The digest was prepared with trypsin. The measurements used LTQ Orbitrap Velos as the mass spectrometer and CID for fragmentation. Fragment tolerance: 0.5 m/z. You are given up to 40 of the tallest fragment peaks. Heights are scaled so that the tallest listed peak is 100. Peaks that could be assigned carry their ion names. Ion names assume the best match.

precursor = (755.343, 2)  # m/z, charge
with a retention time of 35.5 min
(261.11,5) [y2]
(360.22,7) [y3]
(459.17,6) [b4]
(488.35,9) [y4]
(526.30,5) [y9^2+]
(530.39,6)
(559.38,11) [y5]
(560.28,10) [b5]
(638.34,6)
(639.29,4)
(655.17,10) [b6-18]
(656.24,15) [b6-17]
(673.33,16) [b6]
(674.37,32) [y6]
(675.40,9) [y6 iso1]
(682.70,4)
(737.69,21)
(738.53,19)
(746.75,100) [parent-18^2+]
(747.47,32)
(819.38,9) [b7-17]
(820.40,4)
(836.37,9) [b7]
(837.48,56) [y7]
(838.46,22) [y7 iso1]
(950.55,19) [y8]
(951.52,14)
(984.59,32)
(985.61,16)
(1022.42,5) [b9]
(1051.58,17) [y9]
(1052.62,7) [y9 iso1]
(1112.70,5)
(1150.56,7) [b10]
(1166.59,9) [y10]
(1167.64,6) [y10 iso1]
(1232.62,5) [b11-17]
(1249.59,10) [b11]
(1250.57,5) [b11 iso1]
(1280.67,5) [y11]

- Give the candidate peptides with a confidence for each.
  NDNDTLYDAQVNK (prob. 0.99)

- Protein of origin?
  Cyclopropane-fatty-acyl-phospholipid synthase (cfa, Q18CS1), residues 141 to 153.

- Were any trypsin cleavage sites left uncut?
  None.